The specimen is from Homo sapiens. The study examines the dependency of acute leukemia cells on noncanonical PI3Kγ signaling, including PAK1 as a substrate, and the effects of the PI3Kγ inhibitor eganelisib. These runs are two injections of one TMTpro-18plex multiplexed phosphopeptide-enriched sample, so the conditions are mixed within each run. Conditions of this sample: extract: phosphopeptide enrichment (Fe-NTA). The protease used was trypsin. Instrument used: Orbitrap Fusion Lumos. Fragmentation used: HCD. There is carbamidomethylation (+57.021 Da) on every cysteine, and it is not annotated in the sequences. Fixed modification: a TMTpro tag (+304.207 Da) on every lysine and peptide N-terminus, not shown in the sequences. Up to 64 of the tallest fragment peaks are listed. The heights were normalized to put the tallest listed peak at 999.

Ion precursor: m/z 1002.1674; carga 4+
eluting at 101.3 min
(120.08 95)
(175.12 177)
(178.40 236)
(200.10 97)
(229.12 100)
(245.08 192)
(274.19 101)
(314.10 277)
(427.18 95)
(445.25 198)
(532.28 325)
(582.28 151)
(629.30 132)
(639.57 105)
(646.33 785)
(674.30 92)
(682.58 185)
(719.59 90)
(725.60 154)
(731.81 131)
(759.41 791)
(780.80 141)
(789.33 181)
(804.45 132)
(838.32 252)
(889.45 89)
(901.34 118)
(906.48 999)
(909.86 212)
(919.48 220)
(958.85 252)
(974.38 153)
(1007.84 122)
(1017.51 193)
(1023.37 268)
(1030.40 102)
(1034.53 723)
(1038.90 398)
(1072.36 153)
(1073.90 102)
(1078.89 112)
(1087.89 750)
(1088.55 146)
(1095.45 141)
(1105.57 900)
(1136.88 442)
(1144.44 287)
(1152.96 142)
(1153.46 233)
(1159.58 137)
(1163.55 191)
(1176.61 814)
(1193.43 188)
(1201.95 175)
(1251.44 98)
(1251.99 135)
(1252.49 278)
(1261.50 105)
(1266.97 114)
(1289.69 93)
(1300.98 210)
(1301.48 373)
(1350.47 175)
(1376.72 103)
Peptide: VREDDEDS(ph)DDDGS(ph)DEEIDESLAAQFLNSGNVR
ID confidence: very strong
Runners-up: none in contention
Formula: C149[13C]7H244N42[15N]2O75P2
Calculated monoisotopic mass: 4004.6282 Da
Precursor mass error: +3.1 ppm
Share of listed intensity explained: 74%
Bonds covered: 21 of 31
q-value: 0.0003
Source protein: E3 ubiquitin-protein ligase TRIP12 (TRIP12, Q14669)
Residues: 1310-1341
Protein's organism: Homo sapiens
Observed mass: 4004.640 Da
Stretches of unproven order: V1-D4, E6-D7, S8-D10, G12-D14, D18-E19, G29-N30
What each peak is:
imm(F)	120.08
y1	175.12
int(AQ)	200.10
int(ID)	229.12
int(ED)	245.08
y2	274.19
y4	445.25
y5	532.28
b7²⁺	582.28
y6-NH3	629.30
y6	646.33
b9-H3PO4²⁺	674.30
b10-H3PO4²⁺	731.81
y7	759.41
b10²⁺	780.80
b11-H3PO4²⁺	789.33
b4	804.45
b11²⁺	838.32
y8-NH3	889.45
b13-H3PO4²⁺	901.34
y8	906.48
b5	919.48
b14-H3PO4²⁺	958.85
b14²⁺	1007.84
y9-NH3	1017.51
b15-H3PO4²⁺	1023.37
y9	1034.53
b15²⁺	1072.36
b16-H3PO4²⁺	1087.89
y10-NH3	1088.55
y10	1105.57
b16²⁺	1136.88
b17-H3PO4²⁺	1144.44
y11-NH3	1159.58
b7	1163.55
y11	1176.61
b17²⁺	1193.43
b18-H3PO4²⁺	1201.95
y12	1289.69
b20-NH3²⁺	1350.47
y13	1376.72